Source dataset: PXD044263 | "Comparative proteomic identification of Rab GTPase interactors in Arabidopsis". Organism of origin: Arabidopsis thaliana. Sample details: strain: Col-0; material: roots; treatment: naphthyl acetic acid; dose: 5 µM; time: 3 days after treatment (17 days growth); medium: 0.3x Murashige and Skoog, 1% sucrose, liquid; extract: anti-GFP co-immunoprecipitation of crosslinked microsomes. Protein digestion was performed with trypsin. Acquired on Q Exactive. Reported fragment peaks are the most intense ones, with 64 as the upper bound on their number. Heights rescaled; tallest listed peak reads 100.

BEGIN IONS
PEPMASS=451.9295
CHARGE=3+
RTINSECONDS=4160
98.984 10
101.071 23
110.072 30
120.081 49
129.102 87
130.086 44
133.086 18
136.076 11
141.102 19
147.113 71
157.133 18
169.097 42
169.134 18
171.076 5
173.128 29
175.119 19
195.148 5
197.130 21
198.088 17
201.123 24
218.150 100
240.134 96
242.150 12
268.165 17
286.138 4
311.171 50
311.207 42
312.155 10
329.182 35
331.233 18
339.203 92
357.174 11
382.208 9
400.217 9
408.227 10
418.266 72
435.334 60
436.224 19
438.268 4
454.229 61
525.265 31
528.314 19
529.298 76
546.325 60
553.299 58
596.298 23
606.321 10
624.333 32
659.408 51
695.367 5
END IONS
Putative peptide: VPAAVDAALQSIAK
Assignment confidence: almost certain, 99%
Lower-ranked matches: none found
Chemical formula: C60H104N16O19
Calculated mass: 1352.7664 Da
Mass error: +0.2 ppm
Matched intensity: 79%
Bond coverage: 12 of 13
Precursor neutral mass: 1352.767 Da
Order taken from the database: V1-P2
Ions assigned:
| m/z | ion |
|---|---|
| 218.15 | y2 |
| 240.13 | internal PAA |
| 339.20 | b4 |
| 129.10 | y1-H2O |
| 529.30 | y5-NH3 |
| 418.27 | y4 |
| 147.11 | y1 |
| 454.23 | internal PAAVD |
| 546.33 | y5 |
| 553.30 | b6 |
| 659.41 | y6 |
| 311.17 | internal LQS-H2O |
| 130.09 | y1-NH3 |
| 169.10 | internal PA |
| 311.21 | a4 |
| 329.18 | internal LQS |
| 624.33 | b7 |
| 525.27 | internal PAAVDA |
| 201.12 | y2-NH3 |
| 101.07 | immonium Q |
| 197.13 | b2 |
| 528.31 | y5-H2O |
| 141.10 | internal PA-CO |
| 169.13 | a2 |
| 331.23 | y3 |
| 268.17 | b3 |
| 242.15 | internal LQ |
| 357.17 | internal AAVD |
| 606.32 | b7-H2O |
| 400.22 | internal ALQS |
| 695.37 | b8 |
| 438.27 | b5 |
| 286.14 | internal AVD |